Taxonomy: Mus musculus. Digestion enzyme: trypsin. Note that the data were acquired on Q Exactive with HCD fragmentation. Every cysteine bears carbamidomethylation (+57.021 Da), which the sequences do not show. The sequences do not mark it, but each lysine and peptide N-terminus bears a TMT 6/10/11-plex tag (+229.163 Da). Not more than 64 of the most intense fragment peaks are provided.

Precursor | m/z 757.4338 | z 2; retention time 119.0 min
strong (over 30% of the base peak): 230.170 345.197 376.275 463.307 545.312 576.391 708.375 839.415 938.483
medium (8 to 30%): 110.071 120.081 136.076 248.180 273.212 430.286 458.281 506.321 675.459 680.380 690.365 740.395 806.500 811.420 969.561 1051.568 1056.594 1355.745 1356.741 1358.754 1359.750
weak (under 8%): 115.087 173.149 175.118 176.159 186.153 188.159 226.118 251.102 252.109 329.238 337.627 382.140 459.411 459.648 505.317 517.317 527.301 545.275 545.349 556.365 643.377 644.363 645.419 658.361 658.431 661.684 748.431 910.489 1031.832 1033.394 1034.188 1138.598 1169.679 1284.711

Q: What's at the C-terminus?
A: Lysine, K.

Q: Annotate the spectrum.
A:
  136.076 Imm-Y
  230.170 whole tag
  251.102 internal SY
  345.197 b(1)
  376.275 y(1)
  382.140 internal SYM
  430.286 a(2)
  458.281 b(2)
  463.307 y(2)
  517.317 a(3)
  527.301 b(3)-H2O
  545.312 b(3)
  576.391 y(3)
  658.431 y(4)-NH3
  675.459 y(4)
  680.380 a(4)
  690.365 b(4)-H2O
  708.375 b(4)
  748.431 parent-H2O^2
  806.500 y(5)
  811.420 a(5)
  839.415 b(5)
  910.489 a(6)
  938.483 b(6)
  969.561 y(6)
  1051.568 b(7)
  1056.594 y(7)
  1138.598 b(8)
  1169.679 y(8)

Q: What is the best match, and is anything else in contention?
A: DLSYMVISK
Chance of being right: 90%

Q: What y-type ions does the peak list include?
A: y1, y2, y3, y4, y5, y6, y7 and y8.